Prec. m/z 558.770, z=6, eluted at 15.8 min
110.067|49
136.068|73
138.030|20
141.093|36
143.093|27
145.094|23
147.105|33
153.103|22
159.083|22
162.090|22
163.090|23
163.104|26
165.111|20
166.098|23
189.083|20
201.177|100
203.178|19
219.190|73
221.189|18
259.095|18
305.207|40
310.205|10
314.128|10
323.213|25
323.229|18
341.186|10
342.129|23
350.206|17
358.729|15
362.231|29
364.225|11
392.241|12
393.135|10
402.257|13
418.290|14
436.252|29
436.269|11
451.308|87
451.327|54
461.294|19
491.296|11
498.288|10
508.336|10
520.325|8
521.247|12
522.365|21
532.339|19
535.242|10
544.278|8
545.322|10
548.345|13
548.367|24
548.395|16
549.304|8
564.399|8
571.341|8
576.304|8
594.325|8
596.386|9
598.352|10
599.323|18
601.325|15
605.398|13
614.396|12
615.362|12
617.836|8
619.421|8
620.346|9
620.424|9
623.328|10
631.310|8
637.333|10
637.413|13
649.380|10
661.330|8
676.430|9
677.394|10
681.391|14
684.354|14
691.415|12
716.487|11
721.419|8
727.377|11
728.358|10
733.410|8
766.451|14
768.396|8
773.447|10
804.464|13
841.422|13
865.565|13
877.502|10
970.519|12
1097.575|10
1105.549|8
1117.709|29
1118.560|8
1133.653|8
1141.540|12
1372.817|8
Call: [iTRAQ8plex]-MYQGGAGPDVGGAGAGDDDYAPSGGSGAGPK[iTRAQ8plex]
Match confidence: high
Modifications: an iTRAQ 8-plex tag on the N-terminus and an iTRAQ 8-plex tag on K31
Formula: C127[13C]14H215N39[15N]2O51S
Calculated monoisotopic mass: 3346.5622 Da
Matched intensity: 11%
Bonds covered: 10 of 30
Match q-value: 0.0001
Protein: Heat shock cognate 70 kDa protein (Ahy_A06g027863, A0A445CQ19)
Location: 485-515
Species: Arachis hypogaea
Precursor neutral mass: 3346.576 Da
Stretches of unproven order: A6-P8, D9-G24, G25-G27
Peak annotations: 451.327 is y1 | 436.252 is b1 | 548.367 is y2 | 599.323 is b2 | 605.398 is y3 | 841.422 is b5 | 1141.540 is y23^2 | 727.377 is b3 | 877.502 is y7 | 676.430 is y4

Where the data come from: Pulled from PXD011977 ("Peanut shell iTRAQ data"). Organism(s): Arachis hypogaea. Recorded for this sample: run type: fraction series; material: shell; extract: high-pH reversed-phase peptide fraction; itraq channels: mixed treatment conditions. Digested with trypsin. Measured on TripleTOF 5600.